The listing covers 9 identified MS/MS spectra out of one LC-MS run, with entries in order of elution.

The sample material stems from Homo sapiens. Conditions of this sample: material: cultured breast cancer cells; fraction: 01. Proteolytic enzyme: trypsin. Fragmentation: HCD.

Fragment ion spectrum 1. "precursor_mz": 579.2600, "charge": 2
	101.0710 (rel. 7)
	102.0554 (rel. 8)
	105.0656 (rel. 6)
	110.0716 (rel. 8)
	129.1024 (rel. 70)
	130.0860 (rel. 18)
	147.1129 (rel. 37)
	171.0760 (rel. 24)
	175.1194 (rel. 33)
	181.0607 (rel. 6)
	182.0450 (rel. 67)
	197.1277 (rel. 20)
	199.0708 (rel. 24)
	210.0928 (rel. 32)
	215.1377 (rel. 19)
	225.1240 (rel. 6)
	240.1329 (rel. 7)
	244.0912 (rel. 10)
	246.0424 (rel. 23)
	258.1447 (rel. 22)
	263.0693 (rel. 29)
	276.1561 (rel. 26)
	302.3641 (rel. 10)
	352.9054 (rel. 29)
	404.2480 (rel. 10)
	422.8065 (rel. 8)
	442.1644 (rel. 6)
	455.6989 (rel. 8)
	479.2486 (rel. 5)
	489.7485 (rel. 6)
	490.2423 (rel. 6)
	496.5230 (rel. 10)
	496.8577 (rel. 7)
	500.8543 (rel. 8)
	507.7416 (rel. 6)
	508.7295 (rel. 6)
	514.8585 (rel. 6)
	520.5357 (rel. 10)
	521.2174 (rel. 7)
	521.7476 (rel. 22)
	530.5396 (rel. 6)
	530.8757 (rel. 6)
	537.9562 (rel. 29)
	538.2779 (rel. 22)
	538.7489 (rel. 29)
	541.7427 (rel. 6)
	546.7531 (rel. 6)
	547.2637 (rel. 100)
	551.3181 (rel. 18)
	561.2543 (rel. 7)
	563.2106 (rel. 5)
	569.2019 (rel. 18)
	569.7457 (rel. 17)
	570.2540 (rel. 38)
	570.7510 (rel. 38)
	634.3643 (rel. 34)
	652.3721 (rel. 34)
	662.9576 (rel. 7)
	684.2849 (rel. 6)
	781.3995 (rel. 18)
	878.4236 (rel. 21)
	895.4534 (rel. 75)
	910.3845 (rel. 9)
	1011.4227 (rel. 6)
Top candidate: DM(+15.99)NETFKEK [99%]
From protein: CDK5 and ABL1 enzyme substrate 1 (CABLES1, Q8TDN4)
Residues: 497-505
Ions assigned: y(1) (147.1129), y(2) (276.1561), y(3) (404.2480), y(4) (551.3181), y(5) (652.3721), y(6) (781.3995), y(7) (895.4534), y(8)²⁺ (521.7476), b(2) (263.0693), y(1)-H2O (129.1024), y(1)-NH3 (130.0860), y(2)-H2O (258.1447), y(5)-H2O (634.3643), y(7)-NH3 (878.4236), y(8)-CH4SO²⁺ (489.7485), b(2)-CH4SO (199.0708), p-CH4SO²⁺ (547.2637), p-H2O²⁺ (570.2540), p-NH3²⁺ (570.7510), imm E (102.0554)

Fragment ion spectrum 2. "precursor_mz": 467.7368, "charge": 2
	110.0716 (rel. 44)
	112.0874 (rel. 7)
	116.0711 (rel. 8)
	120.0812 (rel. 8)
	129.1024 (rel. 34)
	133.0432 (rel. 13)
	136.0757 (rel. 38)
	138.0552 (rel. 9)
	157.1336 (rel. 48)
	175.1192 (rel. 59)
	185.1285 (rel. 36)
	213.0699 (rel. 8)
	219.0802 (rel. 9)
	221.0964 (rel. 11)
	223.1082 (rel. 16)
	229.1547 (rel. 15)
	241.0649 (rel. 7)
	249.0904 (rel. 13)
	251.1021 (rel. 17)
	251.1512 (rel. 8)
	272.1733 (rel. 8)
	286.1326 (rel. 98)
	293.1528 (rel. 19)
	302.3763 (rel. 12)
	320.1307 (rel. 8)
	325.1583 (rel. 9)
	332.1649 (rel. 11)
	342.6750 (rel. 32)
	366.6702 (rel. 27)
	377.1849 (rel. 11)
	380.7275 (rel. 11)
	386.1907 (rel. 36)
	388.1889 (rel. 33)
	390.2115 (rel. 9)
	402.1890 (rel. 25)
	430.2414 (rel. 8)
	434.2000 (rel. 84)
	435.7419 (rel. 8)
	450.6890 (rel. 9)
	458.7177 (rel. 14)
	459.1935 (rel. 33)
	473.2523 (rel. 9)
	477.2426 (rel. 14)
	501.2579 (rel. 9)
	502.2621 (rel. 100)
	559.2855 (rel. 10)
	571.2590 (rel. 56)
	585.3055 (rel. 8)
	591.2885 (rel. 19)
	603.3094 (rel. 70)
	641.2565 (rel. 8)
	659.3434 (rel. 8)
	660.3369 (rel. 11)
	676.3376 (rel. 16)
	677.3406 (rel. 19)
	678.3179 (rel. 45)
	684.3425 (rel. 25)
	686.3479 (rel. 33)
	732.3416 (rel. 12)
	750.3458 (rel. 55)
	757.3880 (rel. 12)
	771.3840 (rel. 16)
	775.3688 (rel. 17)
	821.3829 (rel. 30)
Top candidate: LAM(+15.99)TPTER [99%]
From protein: Serine/threonine-protein kinase Nek9 (NEK9, Q8TD19)
Residues: 682-689
Ions assigned: y(1) (175.1192), y(4) (502.2621), y(5) (603.3094), y(6) (750.3458), y(7) (821.3829), b(2) (185.1285), b(3) (332.1649), y(5)-H2O (585.3055), y(5)-H2O²⁺ (293.1528), y(6)-CH4SO (686.3479), y(6)-H2O (732.3416), y(6)-H2O²⁺ (366.6702), y(7)-CH4SO (757.3880), y(7)-H2O²⁺ (402.1890), a(2) (157.1336), imm R-NH3 (112.0874)

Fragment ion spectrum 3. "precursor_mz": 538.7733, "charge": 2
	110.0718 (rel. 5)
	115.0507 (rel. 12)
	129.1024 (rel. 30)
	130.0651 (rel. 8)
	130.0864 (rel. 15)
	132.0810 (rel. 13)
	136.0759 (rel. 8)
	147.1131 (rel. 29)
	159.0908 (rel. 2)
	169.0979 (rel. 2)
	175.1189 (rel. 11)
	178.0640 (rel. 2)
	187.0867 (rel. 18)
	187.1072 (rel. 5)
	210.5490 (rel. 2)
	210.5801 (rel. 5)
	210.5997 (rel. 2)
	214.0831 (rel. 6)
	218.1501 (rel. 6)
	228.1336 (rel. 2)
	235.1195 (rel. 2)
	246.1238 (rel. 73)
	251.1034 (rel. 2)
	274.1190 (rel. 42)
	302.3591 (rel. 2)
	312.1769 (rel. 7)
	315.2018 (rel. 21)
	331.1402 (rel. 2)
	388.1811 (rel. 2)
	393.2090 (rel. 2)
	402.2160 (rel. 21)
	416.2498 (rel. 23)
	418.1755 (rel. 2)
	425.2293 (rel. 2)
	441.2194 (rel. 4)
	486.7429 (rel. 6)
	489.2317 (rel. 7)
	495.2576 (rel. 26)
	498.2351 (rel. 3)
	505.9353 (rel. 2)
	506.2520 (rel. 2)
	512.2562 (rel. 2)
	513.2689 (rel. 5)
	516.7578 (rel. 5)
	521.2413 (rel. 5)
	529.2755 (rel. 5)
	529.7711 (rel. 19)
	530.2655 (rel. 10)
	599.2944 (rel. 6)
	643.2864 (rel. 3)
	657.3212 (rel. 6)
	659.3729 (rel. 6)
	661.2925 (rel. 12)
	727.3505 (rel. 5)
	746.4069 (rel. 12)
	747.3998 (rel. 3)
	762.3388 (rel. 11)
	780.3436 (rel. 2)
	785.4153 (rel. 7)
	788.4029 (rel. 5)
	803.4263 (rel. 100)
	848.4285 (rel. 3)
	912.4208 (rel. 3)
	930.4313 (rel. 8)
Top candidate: SWGSKDTPAK [99%]
From protein: Protein FAM83E (FAM83E, Q2M2I3)
Residues: 396-405
Ions assigned: y(1) (147.1131), y(2) (218.1501), y(3) (315.2018), y(4) (416.2498), y(6) (659.3729), y(7) (746.4069), y(8) (803.4263), y(8)²⁺ (402.2160), y(9)²⁺ (495.2576), b(2) (274.1190), b(3) (331.1402), b(4) (418.1755), b(6) (661.2925), b(7) (762.3388), b(9) (930.4313), y(1)-H2O (129.1024), y(1)-NH3 (130.0864), y(5)-H2O (513.2689), y(8)-H2O (785.4153), y(8)-H2O²⁺ (393.2090), y(9)-NH3²⁺ (486.7429), b(6)-H2O (643.2864), b(9)-H2O (912.4208), a(2) (246.1238), p-H2O²⁺ (529.7711), p-NH3²⁺ (530.2655), int PA (169.0979), int GSKD (388.1811), imm W (159.0908)

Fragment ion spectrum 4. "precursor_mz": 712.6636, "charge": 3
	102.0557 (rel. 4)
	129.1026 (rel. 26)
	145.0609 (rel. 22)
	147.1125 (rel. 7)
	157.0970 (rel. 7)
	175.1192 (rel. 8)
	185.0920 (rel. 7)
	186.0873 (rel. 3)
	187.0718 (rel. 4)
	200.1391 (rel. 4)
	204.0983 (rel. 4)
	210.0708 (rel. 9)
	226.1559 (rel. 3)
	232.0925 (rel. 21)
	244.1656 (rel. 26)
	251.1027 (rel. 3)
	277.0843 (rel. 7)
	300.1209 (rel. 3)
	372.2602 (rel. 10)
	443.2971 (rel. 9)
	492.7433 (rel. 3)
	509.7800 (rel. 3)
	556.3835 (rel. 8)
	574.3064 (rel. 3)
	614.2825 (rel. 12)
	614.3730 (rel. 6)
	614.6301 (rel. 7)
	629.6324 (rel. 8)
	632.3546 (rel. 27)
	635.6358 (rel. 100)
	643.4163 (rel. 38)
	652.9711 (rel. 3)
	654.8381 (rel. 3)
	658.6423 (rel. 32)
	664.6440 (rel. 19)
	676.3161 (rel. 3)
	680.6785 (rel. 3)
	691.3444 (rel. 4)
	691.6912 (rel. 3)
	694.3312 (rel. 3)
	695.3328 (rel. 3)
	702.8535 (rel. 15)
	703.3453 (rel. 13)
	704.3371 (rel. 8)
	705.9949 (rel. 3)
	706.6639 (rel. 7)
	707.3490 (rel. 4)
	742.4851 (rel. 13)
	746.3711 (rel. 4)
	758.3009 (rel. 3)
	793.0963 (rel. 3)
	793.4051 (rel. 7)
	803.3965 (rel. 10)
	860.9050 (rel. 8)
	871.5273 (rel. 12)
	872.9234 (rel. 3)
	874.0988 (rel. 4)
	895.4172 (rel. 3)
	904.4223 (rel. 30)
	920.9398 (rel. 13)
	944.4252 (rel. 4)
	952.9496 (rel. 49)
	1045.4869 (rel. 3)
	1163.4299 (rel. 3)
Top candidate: SGSPSDNSGAEEM(+15.99)EVSLAKPK [99%]
From protein: RAC-alpha serine/threonine-protein kinase (AKT1, P31749)
Residues: 122-142
Ions assigned: y(1) (147.1125), y(2) (244.1656), y(3) (372.2602), y(4) (443.2971), y(5) (556.3835), y(6) (643.4163), y(7) (742.4851), y(8) (871.5273), y(9)²⁺ (509.7800), y(10)²⁺ (574.3064), y(13)²⁺ (702.8535), y(14)²⁺ (746.3711), y(15)²⁺ (803.3965), y(16)²⁺ (860.9050), y(17)²⁺ (904.4223), y(18)²⁺ (952.9496), y(18)³⁺ (635.6358), y(19)³⁺ (664.6440), b(2) (145.0609), b(3) (232.0925), y(1)-H2O (129.1026), y(2)-H2O (226.1559), y(17)-H2O²⁺ (895.4172), y(18)-NH3²⁺ (944.4252), a(3) (204.0983), p-H2O³⁺ (706.6639), int SP-CO (157.0970), int SP (185.0920), int AK (200.1391), int EM(+15.99) (277.0843), int PSD (300.1209), imm E (102.0557)

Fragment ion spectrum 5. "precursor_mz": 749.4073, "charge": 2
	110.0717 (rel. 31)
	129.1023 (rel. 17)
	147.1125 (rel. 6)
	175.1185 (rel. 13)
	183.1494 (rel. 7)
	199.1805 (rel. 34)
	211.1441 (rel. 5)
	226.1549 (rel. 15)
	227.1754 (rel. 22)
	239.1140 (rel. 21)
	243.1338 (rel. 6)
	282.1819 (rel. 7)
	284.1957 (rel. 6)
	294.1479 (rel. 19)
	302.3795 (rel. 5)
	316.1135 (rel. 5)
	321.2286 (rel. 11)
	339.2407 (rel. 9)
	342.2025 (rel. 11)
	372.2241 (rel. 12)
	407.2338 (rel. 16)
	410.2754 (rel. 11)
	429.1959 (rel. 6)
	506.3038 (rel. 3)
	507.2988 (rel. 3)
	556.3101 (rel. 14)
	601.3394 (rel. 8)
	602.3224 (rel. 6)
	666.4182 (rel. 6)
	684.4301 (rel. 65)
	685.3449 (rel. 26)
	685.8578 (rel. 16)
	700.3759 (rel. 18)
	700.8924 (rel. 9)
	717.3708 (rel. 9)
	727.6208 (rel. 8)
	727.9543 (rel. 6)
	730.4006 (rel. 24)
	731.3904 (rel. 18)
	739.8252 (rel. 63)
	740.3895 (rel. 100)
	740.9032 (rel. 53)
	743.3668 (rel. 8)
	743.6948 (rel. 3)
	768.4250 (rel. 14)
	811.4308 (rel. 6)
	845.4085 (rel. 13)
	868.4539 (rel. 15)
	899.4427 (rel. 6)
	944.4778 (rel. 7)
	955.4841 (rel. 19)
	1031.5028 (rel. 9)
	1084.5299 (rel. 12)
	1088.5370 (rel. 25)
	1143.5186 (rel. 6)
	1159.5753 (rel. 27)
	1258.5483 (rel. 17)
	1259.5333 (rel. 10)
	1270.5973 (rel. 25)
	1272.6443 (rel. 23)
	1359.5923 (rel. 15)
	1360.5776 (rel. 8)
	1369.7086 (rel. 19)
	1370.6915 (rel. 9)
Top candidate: KPLAGSVDEQNALR [99%]
From protein: Wee1-like protein kinase (WEE1, P30291)
Residues: 332-345
Ions assigned: y(1) (175.1185), y(5) (601.3394), y(7) (845.4085), y(8) (944.4778), y(9) (1031.5028), y(10) (1088.5370), y(11) (1159.5753), y(12) (1272.6443), y(13) (1369.7086), y(13)²⁺ (685.3449), b(2) (226.1549), b(3) (339.2407), b(4) (410.2754), b(8) (768.4250), b(3)-H2O (321.2286), p-H2O²⁺ (740.3895), int PLA (282.1819)

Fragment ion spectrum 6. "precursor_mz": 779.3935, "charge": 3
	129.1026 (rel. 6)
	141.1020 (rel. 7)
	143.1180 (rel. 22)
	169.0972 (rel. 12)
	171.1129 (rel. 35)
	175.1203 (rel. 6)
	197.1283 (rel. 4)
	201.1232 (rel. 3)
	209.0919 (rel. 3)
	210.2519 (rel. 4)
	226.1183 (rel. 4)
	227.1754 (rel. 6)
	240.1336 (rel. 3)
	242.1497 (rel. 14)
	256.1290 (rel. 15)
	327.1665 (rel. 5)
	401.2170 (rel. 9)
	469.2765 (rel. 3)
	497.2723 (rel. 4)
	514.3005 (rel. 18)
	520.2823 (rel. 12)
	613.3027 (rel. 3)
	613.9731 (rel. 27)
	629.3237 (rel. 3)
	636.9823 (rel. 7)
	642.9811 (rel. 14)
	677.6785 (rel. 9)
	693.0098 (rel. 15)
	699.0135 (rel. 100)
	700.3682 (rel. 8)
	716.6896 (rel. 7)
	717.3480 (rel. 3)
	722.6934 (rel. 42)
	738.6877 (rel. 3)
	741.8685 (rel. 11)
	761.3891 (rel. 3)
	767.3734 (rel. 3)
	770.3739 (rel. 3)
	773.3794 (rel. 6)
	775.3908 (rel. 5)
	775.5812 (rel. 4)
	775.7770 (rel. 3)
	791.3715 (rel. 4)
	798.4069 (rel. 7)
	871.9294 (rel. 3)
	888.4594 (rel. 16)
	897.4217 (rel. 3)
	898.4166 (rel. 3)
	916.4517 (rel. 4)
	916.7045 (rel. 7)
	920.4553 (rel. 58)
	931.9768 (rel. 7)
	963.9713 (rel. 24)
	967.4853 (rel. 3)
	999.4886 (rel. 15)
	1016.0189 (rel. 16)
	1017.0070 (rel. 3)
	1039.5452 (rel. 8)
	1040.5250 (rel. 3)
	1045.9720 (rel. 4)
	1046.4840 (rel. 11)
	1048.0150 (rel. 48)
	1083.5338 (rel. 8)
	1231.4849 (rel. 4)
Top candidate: GIAPASPM(+15.99)LGNASNPNKADIPER [99%]
From protein: MAP/microtubule affinity-regulating kinase 3 (MARK3, P27448)
Residues: 464-486
Ions assigned: y(1) (175.1203), y(3) (401.2170), y(4) (514.3005), y(5) (629.3237), y(6) (700.3682), y(9) (1039.5452), y(9)²⁺ (520.2823), y(14)²⁺ (741.8685), y(15)²⁺ (798.4069), y(16)²⁺ (871.9294), y(17)²⁺ (920.4553), y(18)²⁺ (963.9713), y(19)²⁺ (999.4886), y(20)²⁺ (1048.0150), y(20)³⁺ (699.0135), y(21)²⁺ (1083.5338), y(21)³⁺ (722.6934), b(2) (171.1129), b(3) (242.1497), b(6) (497.2723), b(21)²⁺ (1017.0070), y(17)-CH4SO²⁺ (888.4594), y(18)-CH4SO²⁺ (931.9768), y(19)-CH4SO²⁺ (967.4853), y(20)-CH4SO²⁺ (1016.0189), a(2) (143.1180), a(6) (469.2765), int AP-CO (141.1020), int AP (169.0972), int APA (240.1336), int PAS (256.1290), int APAS (327.1665), int PASPM(+15.99)L (613.3027)

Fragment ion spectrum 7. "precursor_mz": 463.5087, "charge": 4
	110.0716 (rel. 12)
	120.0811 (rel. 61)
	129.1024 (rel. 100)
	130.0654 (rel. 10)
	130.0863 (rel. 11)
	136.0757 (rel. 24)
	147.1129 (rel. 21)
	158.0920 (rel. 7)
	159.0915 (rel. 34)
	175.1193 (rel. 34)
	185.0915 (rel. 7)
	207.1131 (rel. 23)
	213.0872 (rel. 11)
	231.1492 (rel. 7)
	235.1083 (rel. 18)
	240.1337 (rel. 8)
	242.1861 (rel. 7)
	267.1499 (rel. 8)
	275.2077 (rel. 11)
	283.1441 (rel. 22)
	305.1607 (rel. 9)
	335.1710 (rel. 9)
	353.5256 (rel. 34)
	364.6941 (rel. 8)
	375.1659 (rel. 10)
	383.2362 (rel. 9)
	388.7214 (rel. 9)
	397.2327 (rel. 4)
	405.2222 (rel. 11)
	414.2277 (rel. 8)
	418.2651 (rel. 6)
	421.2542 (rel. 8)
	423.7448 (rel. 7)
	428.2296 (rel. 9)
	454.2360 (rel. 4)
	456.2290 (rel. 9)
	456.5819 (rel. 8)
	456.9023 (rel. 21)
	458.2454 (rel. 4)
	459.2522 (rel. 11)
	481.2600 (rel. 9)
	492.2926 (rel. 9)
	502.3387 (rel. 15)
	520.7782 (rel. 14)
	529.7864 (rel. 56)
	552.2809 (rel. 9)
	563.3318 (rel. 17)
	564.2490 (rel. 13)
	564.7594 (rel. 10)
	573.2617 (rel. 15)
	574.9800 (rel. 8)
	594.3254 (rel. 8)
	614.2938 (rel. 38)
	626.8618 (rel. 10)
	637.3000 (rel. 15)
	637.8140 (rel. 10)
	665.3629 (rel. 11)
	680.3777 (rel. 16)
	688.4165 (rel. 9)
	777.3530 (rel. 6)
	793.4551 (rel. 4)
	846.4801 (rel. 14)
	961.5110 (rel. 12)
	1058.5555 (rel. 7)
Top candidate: KFFEKLPDGTWNLKK [99%]
From protein: Dual specificity tyrosine-phosphorylation-regulated kinase 1A (DYRK1A, Q13627)
Residues: 393-407
Ions assigned: y(1) (147.1129), y(2) (275.2077), y(4) (502.3387), y(5) (688.4165), y(7) (846.4801), y(7)²⁺ (423.7448), y(8) (961.5110), y(8)²⁺ (481.2600), y(9) (1058.5555), y(9)²⁺ (529.7864), y(9)³⁺ (353.5256), y(14)³⁺ (574.9800), b(4) (552.2809), b(5) (680.3777), b(6) (793.4551), b(6)²⁺ (397.2327), y(1)-H2O (129.1024), y(1)-NH3 (130.0863), y(9)-H2O²⁺ (520.7782), b(3)-H2O (405.2222), b(6)-NH3²⁺ (388.7214), p-NH3⁴⁺ (459.2522), imm F (120.0811), imm W (159.0915)

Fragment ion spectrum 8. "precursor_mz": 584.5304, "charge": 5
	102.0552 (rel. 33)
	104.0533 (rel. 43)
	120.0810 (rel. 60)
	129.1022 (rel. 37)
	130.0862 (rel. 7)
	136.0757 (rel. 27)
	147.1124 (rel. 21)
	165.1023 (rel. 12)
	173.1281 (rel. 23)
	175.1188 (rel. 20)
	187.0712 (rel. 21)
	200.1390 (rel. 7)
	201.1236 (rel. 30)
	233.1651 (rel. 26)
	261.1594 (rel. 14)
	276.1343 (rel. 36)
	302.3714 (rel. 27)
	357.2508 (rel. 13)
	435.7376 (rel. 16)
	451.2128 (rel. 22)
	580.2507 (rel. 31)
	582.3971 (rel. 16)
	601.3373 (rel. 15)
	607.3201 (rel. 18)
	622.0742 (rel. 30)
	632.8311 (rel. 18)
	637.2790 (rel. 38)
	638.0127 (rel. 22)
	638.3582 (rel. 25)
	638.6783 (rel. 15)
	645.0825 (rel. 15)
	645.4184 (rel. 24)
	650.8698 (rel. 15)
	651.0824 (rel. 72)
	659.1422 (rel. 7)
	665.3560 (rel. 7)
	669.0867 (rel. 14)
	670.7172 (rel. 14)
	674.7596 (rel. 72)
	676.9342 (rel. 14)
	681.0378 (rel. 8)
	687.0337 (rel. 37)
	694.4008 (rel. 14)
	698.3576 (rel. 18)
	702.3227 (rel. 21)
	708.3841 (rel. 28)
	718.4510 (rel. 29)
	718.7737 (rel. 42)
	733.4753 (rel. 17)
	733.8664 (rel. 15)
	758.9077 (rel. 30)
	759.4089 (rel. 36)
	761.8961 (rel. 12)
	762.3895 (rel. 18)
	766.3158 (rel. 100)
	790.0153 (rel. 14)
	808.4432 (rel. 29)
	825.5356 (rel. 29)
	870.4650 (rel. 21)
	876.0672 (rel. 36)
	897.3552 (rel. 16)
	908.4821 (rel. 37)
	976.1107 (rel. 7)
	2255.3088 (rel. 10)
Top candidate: RM(+15.99)FEGEMASLTAILKTNTVKVPKPIK [99%]
From protein: Ketosamine-3-kinase (FN3KRP, Q9HA64)
Residues: 50-75
Ions assigned: y(1) (147.1124), y(3) (357.2508), y(5) (582.3971), y(12)²⁺ (676.9342), y(13)²⁺ (733.4753), y(14)²⁺ (790.0153), y(15)²⁺ (825.5356), y(16)²⁺ (876.0672), y(17)³⁺ (622.0742), y(18)²⁺ (976.1107), y(18)³⁺ (651.0824), y(19)³⁺ (674.7596), y(20)³⁺ (718.4510), b(3) (451.2128), b(4) (580.2507), b(5) (637.2790), b(6) (766.3158), b(7) (897.3552), y(1)-H2O (129.1022), y(1)-NH3 (130.0862), b(6)-CH4SO (702.3227), int SL-CO (173.1281), int EG (187.0712), int SL (201.1236), imm E (102.0552), imm M (104.0533), imm F (120.0810)

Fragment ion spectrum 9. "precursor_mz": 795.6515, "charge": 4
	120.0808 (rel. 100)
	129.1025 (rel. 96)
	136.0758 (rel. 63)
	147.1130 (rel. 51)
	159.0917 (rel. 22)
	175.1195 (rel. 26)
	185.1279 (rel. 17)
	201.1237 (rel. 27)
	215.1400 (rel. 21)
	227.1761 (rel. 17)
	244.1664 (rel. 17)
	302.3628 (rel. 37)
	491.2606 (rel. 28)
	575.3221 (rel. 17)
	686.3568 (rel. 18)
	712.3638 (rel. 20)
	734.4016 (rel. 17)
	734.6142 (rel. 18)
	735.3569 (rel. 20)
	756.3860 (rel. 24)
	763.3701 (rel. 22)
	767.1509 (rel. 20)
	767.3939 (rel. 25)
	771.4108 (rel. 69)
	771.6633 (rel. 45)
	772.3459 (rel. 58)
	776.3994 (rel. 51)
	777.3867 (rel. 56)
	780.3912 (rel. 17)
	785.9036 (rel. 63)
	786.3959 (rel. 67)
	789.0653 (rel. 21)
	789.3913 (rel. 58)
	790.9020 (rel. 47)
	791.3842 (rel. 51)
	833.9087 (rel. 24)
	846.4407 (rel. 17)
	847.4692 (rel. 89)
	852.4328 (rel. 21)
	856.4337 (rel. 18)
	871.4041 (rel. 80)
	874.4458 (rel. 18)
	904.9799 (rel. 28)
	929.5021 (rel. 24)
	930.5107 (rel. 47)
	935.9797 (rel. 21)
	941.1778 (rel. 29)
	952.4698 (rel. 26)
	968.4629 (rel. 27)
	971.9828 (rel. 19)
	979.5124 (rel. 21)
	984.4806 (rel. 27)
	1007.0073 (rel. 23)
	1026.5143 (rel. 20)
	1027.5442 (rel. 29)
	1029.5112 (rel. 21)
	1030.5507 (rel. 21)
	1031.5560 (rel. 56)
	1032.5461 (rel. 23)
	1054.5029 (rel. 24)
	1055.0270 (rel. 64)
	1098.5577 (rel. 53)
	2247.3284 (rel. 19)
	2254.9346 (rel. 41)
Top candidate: DRWGQEVISGNEDPEGVVLKDLGPPM(+15.99)VAR [90%]
From protein: Epithelial discoidin domain-containing receptor 1 (DDR1, Q08345)
Residues: 134-162
Ions assigned: y(1) (175.1195), y(6) (686.3568), y(16)²⁺ (847.4692), y(17)²⁺ (904.9799), y(19)²⁺ (1026.5143), y(20)²⁺ (1055.0270), y(21)²⁺ (1098.5577), y(24)³⁺ (846.4407), b(6) (772.3459), b(7) (871.4041), b(8) (984.4806), b(9)-NH3 (1054.5029), p-NH3⁴⁺ (791.3842), imm W (159.0917)